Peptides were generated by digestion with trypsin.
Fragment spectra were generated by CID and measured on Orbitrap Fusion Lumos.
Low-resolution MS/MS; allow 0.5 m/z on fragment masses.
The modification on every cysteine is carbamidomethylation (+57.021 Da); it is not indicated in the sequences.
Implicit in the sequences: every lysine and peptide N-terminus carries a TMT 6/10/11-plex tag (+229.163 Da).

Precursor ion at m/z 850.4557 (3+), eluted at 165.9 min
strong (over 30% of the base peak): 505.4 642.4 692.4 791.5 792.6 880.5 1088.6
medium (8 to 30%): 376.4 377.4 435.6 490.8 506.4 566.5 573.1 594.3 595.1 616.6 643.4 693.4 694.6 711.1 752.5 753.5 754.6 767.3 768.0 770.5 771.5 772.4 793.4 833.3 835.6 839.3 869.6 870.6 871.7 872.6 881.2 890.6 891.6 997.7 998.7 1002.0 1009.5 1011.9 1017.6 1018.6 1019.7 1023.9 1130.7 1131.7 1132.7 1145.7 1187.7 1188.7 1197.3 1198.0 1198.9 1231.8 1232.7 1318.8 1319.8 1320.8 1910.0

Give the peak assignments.
y1 +K at 376.4; y2 +E at 505.4; y3 +H at 642.4; y4 +Q at 770.5; y5 +V at 869.6; y6 +Q at 997.7; y7²⁺ +F at 573.1; y8 +S at 1231.8; y8²⁺ at 616.6; y11²⁺ +LGM at 767.3; b4 at 692.4; b5 +V at 791.5; b7 +PE at 1017.6; b8 +L at 1130.7; b9 +G at 1187.7; b9²⁺ at 594.3; b10 +M at 1318.8; b14²⁺ at 890.6; y4-H2O at 752.5; y4-NH3 at 753.5; b6-H2O at 870.6; b12-H2O²⁺ at 768.0; y1 isotope at 377.4; y2 isotope at 506.4; y4-NH3 isotope at 754.6; y4 isotope at 771.5; b6-H2O isotope at 871.7; y8 isotope at 1232.7

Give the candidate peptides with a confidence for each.
GEIYVPELGMSFQVQHEK
How sure: 0.99

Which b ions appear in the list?
b4, b5, b7, b8, b9, b10 and b14.

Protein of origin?
Midasin (MDN1, Q9NU22), residues 1844 to 1861.

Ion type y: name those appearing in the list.
y1, y2, y3, y4, y5, y6, y7, y8 and y11.

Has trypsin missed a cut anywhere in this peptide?
None present.